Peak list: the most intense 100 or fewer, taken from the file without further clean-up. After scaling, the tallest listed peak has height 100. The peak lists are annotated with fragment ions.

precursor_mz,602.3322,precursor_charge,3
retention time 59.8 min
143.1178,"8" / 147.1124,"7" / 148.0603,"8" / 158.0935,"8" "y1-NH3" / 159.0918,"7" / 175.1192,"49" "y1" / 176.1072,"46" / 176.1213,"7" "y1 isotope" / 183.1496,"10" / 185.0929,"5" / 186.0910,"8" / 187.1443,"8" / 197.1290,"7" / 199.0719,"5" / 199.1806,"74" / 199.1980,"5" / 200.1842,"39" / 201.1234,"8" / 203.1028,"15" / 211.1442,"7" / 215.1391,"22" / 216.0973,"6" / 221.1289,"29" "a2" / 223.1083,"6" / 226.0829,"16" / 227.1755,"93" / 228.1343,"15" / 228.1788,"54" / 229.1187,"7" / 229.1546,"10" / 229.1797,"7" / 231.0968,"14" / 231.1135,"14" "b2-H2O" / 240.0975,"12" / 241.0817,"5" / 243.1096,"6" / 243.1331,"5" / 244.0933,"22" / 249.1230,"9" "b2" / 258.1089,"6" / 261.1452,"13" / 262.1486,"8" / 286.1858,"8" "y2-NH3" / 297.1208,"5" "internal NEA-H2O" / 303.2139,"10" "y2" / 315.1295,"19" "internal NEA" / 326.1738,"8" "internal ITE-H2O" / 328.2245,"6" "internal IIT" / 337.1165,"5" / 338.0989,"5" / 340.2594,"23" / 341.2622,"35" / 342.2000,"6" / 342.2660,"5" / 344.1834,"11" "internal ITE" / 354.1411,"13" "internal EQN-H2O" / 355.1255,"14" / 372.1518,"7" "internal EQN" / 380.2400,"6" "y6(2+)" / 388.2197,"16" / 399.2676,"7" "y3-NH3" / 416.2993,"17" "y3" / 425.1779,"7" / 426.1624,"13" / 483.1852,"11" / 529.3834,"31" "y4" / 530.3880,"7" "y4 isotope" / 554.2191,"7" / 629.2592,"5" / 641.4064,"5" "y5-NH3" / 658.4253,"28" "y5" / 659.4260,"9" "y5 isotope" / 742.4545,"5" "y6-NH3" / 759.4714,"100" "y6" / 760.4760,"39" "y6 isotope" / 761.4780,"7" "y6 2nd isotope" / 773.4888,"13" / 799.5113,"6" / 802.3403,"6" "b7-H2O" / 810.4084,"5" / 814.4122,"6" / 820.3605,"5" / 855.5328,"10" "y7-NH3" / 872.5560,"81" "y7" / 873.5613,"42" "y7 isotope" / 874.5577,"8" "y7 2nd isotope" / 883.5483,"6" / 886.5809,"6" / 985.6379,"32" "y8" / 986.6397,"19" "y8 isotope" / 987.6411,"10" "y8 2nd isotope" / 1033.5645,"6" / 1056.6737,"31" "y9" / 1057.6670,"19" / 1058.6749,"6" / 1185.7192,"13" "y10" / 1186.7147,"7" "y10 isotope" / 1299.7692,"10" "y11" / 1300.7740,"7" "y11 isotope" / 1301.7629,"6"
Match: FTEQNEAIITEILKR, near certain
Modifications: none; Formula: C80H133N21O26; Mass error: +0.9 ppm; Share of listed intensity explained: 47%; Cleavages seen: 12 of 14; Protein match: NADH-ubiquinone oxidoreductase 24 kDa subunit, mitochondrial (MMYC01_203252, A0A175W7J8); Taxon: Madurella mycetomatis; Stretches of unproven order: F1-T2, E3-Q4

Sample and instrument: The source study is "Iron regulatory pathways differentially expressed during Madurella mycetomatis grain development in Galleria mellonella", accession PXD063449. Sample: Madurella mycetomatis. Experimental condition: strain: MM55; material: mycelia; treatment: iron limitation; time: 7 days; medium: iron-deplete yeast nitrogen base with glucose and glutamine, pH 6.5; extract: SDS lysate, FASP tryptic digest. Peptides were produced with trypsin as the protease. Spectra were acquired by HCD fragmentation; the instrument was Q Exactive.